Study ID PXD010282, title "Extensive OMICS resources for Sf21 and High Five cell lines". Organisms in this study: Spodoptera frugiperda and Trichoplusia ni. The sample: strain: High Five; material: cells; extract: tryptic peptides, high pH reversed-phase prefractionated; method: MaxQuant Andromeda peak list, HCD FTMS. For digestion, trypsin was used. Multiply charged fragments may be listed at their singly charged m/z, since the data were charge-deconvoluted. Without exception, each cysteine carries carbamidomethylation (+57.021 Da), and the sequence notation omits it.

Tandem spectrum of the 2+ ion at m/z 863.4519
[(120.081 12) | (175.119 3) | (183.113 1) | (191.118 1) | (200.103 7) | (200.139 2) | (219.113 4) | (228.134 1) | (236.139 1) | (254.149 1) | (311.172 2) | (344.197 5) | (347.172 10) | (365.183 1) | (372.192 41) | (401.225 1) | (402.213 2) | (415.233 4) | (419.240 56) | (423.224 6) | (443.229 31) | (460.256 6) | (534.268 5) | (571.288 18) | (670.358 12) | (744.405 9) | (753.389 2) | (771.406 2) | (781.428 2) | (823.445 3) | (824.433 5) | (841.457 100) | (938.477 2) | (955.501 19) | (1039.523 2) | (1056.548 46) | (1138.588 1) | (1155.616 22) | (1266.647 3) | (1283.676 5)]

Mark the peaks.
175.119 y1 +R, 419.240 y3 +PF, 534.268 y4 +D, 744.405 y6 +PI, 841.457 y7 +P, 955.501 y8 +N, 1056.548 y9 +T, 1155.616 y10 +V, 1283.676 y11 +Q, 372.192 b3 +(-17.03)-QLF, 443.229 b4 +A, 571.288 b5 +Q, 670.358 b6 +V, 771.406 b7 +T, 402.213 y3-NH3, 823.445 y7-H2O, 824.433 y7-NH3, 938.477 y8-NH3, 1039.523 y9-NH3, 1138.588 y10-NH3, 1266.647 y11-NH3, 753.389 b7-H2O, 344.197 a3, 415.233 a4, 191.118 int FA-CO, 200.103 int AQ, 200.139 int QV-CO, 219.113 int FA, 228.134 int QV, 347.172 int FAQ, 423.224 int PPID, 460.256 int LFAQ, 120.081 F immonium

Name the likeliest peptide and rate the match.
1) (-17.03)-QLFAQVTNPPIDPFR: 99%

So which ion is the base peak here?
That peak, m/z 841.457, is y7: the last 7 residues (PPIDPFR), charge 1+.

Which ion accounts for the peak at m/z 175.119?
Identity of m/z 175.119: y1 - the last residue (R), charge 1+.